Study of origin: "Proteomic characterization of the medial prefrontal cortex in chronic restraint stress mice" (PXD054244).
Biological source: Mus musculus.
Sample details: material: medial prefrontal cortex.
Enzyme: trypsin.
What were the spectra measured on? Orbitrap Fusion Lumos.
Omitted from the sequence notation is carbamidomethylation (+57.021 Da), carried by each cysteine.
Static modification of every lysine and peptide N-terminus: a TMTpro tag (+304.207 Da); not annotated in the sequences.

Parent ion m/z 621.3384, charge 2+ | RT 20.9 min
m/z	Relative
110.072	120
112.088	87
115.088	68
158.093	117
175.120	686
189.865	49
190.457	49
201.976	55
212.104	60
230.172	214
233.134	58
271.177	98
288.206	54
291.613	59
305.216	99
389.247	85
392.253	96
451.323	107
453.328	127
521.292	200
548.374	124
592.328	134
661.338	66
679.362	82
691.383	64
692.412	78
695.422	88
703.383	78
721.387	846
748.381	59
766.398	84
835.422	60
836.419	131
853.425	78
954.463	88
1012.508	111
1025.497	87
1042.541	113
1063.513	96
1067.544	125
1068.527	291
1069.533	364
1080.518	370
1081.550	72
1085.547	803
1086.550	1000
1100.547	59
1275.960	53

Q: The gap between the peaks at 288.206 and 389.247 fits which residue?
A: A residue mass of 101.048, that of threonine (T), matches the observed gap of 101.041.

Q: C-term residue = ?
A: Residue: arginine (R).

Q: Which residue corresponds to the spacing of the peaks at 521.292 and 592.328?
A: The residue mass of alanine (A) is 71.037, which matches the gap of 71.036.

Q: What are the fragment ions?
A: 175.120 y1, 288.206 y2, 389.247 y3, 721.387 y7, 836.419 y8, 521.292 b2, 592.328 b3, 679.362 b4, 766.398 b5, 853.425 b6, 954.463 b7, 1067.544 b8, 158.093 y1-NH3, 271.177 y2-NH3, 703.383 y7-H2O, 661.338 b4-H2O, 748.381 b5-H2O, 835.422 b6-H2O, 112.088 imm(R-NH3), 305.216 cleaved tag

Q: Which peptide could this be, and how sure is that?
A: TDASSSTLR
Match confidence: confident, 99%

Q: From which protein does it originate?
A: TP53-binding protein 1 (Tp53bp1, P70399), residues 1447 to 1455; it is shared, with other genes numbering 1.